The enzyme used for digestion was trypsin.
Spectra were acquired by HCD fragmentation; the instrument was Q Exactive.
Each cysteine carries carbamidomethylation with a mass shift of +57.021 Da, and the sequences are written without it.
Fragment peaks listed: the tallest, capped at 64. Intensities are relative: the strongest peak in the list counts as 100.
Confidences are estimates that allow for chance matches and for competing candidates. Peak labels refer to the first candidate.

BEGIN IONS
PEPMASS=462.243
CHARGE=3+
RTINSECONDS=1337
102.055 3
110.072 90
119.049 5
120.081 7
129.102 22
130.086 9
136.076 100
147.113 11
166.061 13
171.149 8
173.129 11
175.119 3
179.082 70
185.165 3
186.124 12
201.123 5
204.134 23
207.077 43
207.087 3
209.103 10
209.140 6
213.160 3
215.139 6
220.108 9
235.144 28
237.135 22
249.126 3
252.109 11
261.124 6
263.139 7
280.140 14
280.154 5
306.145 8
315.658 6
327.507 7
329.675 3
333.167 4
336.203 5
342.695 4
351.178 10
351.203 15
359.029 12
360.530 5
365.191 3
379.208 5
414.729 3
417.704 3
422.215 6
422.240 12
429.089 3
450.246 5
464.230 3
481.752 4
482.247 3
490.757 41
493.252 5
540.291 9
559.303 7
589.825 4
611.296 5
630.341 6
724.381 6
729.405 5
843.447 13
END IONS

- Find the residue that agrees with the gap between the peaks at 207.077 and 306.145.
  A residue mass of 99.068, that of valine (V), matches the observed gap of 99.068.

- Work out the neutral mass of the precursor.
  1383.707 Da, calculated as (m/z − 1.00728) × 3.

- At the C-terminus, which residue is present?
  K (lysine).

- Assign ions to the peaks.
  110.072: imm H
120.081: imm F
129.102: y1-H2O+
130.086: y1-NH3+
136.076: imm Y
147.113: y1+
179.082: a1+
186.124: y2-H2O+
204.134: y2+
207.077: b1+
209.103: internal AH
209.140: internal VH-CO
237.135: internal VH
252.109: internal HN
280.140: internal AHA
280.154: y5++
306.145: b2+
327.507: y9+++
336.203: internal VVH
351.178: internal VHN
351.203: y3+
360.530: y10+++
379.208: internal VAHA
422.215: internal HNVA
422.240: y4+
450.246: internal VVHN
482.247: b8++
490.757: y9++
540.291: y10++
559.303: y5+
589.825: y11++
611.296: b11-NH3++
630.341: y6+
729.405: y7+
843.447: y8+

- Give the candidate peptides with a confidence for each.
  1. [Carbamyl]-YVVHNVAHAFGK	90%